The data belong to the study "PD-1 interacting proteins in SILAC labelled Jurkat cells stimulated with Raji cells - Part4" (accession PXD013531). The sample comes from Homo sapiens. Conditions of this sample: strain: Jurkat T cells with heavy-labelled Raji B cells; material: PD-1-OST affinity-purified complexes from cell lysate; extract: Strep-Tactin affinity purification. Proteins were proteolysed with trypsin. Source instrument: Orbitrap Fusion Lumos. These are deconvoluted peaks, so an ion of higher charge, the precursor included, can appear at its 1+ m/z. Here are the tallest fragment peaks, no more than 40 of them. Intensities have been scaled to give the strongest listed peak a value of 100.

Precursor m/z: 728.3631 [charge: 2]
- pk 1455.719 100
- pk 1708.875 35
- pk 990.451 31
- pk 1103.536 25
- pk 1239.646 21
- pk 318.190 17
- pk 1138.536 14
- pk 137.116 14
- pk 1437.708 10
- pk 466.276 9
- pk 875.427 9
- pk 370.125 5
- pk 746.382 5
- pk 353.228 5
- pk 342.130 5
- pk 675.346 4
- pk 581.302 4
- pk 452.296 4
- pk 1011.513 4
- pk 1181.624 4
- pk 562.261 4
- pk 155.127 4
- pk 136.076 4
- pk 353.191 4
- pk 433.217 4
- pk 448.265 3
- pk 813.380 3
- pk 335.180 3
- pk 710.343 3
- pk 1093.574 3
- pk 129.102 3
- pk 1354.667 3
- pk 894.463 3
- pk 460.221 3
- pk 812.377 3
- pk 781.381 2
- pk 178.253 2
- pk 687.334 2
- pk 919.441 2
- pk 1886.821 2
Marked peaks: 155.127 y1, 318.190 y2, 433.217 y3, 562.261 y4, 675.346 y5, 746.382 y6, 875.427 y7, 990.451 y8, 1103.536 y9, 1239.646 y10, 1354.667 y11, 353.191 b3, 466.276 b4, 581.302 b5, 710.343 b6, 781.381 b7, 894.463 b8, 1138.536 b10, 137.116 y1-H2O, 335.180 b3-H2O, 448.265 b4-H2O, 1455.719 precursor, 136.076 imm(Y)
Shortlist:
#1 TDK[+8.0142]LDEALEDYK[+8.0142]	very strong, 99%
Molecular formula: C50[13C]12H98N10[15N]4O25
Mass error: +0.3 ppm
Share of listed intensity explained: 75%
Cleavages seen: 11 of 11
Protein match: Tetratricopeptide repeat protein 1 (TTC1, Q99614)
Species: Homo sapiens